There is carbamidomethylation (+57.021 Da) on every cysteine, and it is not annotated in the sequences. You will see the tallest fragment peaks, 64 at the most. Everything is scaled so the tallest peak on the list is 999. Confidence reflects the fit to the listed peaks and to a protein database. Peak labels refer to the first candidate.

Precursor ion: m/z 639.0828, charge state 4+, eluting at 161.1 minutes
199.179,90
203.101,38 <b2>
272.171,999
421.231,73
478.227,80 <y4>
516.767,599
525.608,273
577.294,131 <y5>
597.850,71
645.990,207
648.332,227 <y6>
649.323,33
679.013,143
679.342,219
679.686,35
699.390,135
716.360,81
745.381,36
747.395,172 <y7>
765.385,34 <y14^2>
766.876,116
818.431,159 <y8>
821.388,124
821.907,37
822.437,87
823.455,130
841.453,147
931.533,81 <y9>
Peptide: TTANLSSHVLPDEKEIAVAVESSR - 90%
Mods: none | Molecular formula: C108H181N31O40 | Calculated mass: 2552.3082 Da | Intensity explained: 20% | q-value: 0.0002 | Species: Pseudomonas putida | Measured neutral mass: 2552.302 Da | Residues whose order the peaks leave open: A3-L10, P11-E15, E21-R24

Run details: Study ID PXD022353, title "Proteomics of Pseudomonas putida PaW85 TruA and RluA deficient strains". Biological source: Pseudomonas putida KT2440. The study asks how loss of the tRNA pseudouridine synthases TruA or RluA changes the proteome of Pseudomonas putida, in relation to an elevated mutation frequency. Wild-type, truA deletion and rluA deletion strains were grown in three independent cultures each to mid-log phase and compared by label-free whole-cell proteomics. Recorded for this sample: strain: PaW85 (KT2440 isogenic); material: whole cells; genotype: wild type; medium: M9 glucose + casamino acids; time: mid-log phase. The enzyme used for digestion was trypsin. The instrument was LTQ Orbitrap XL.